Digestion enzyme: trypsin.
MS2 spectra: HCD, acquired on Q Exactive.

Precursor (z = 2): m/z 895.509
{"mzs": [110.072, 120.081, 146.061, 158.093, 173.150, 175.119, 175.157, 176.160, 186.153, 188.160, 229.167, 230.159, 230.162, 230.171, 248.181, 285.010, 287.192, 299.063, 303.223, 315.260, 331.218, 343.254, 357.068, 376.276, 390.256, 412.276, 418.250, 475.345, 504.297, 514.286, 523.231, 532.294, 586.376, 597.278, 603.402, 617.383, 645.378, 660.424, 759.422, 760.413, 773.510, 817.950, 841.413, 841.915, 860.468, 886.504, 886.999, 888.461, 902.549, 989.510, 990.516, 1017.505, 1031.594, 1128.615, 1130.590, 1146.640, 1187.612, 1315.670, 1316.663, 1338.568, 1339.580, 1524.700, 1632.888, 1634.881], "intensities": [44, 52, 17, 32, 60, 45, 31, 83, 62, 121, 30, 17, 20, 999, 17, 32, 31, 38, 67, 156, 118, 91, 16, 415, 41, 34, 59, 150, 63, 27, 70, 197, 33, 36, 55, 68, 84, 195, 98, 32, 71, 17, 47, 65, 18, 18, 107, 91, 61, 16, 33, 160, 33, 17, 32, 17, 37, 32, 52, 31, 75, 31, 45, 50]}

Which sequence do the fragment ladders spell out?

Charge 2+ and m/z 895.509 put the neutral mass of the precursor at 1789.003 Da.

We read the y series from the C-terminus, starting from water plus a proton (19.018):
y1 376.276: +357.258 = K(+229.16)
y2 475.345: +99.069 = V
y3 603.402: +128.057 = Q
y4 660.424: +57.022 = G
y5 773.510: +113.086 = L/I
y6 902.549: +129.039 = E
y7 1031.594: +129.045 = E
Remaining mass between the last y ion and MH+: 758.42 = a gap that this step does not resolve

From a start of one proton (1.007), the b ions read from the N-terminal end:
b1 331.218: +330.211 = T with the terminal +229.16
b2 418.250: +87.032 = S
b3 532.294: +114.044 = N
b4 645.378: +113.084 = L/I
b5 759.422: +114.044 = N
b6 888.461: +129.039 = E
b7 1017.505: +129.044 = E
b8 1130.590: +113.085 = L/I
b9 1187.612: +57.022 = G
b10 1315.670: +128.058 = Q
From the last b ion up to MH+ less water: 456.33 = a gap (could be K(+229.16) + V, in either order)

Match = [TMT6plex]-TSNLNEELGQVK[TMT6plex], mass (calc.) = 1788.999 Da. The masses do not tell L from I, so that choice is not read from the ladders.

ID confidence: 99%
Assigned peaks:
mz,ion
230.171,whole tag
303.223,a1
331.218,b1
376.276,y1
390.256,a2
418.250,b2
475.345,y2
504.297,a3
514.286,b3-H2O
532.294,b3
586.376,y3-NH3
603.402,y3
617.383,a4
645.378,b4
660.424,y4
759.422,b5
773.510,y5
860.468,a6
886.504,parent-H2O 2+
886.999,parent-NH3 2+
888.461,b6
902.549,y6
989.510,a7
1017.505,b7
1031.594,y7
1128.615,y8-NH3
1130.590,b8
1187.612,b9
1315.670,b10